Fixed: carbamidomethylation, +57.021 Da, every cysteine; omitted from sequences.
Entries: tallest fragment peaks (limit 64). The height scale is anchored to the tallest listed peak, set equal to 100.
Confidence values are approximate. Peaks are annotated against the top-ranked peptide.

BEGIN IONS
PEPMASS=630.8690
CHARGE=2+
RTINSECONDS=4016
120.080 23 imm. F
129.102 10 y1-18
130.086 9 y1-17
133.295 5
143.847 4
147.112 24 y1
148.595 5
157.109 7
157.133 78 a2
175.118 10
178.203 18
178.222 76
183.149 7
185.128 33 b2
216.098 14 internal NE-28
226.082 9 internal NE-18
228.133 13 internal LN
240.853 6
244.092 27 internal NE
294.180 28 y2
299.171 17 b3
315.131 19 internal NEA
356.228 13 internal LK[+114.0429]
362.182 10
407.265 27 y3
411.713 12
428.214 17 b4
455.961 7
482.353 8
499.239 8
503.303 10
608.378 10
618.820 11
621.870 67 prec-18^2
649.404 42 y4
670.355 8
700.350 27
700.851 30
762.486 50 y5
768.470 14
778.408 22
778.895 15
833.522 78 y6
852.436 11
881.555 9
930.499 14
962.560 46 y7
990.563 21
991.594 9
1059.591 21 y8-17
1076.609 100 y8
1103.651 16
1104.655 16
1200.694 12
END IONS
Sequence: ALNEALK[+114.0429]LFK
Match probability: 99%
Mods: a diglycine remnant of ubiquitin on K7 | Monoisotopic mass: 1259.7238 Da | Error: -0.3 ppm | Bonds covered: 8 of 9 | Organism: Homo sapiens

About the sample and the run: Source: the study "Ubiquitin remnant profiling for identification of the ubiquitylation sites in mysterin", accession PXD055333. The sample under study is from Homo sapiens. Sample conditions: strain: HEK293T; material: cells; genotype: mysterin RING finger mutant (H4014N) overexpression; extract: K-ε-GG ubiquitin remnant peptide enrichment. The protein sample was treated with trypsin for digestion. Peptides were fragmented with HCD and the spectra were recorded on Orbitrap Fusion Lumos.